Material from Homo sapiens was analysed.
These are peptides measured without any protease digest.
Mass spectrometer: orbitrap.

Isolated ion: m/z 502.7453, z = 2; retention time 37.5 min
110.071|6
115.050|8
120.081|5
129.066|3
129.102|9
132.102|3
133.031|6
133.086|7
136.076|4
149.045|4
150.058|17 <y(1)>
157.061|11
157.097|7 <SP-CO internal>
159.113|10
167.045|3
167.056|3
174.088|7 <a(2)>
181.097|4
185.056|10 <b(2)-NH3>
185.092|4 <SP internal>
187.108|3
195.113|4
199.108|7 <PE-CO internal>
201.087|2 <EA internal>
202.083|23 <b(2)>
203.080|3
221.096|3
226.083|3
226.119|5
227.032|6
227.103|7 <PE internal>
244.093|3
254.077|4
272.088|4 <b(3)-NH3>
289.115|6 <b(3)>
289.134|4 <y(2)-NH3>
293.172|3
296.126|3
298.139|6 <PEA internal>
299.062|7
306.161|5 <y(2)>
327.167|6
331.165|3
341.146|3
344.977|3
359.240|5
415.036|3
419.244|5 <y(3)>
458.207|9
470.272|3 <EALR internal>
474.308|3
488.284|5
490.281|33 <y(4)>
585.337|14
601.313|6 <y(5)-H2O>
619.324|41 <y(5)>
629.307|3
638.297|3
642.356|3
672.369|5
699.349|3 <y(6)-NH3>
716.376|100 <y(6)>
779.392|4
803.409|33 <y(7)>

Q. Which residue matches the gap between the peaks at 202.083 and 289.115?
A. Gap of 87.032 observed, consistent with residue mass 87.032 for serine (S).

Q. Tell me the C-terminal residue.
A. Methionine (M).

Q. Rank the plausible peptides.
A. SNSPEALRM
Match confidence: firm

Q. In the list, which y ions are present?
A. y1, y2, y3, y4, y5, y6 and y7.

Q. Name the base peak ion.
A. m/z 716.376 = y(6); the last 6 residues (PEALRM), charge 1+.

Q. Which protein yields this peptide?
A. Very long chain fatty acid elongase 1 (ELOVL1, Q9BW60), residues 99 to 107.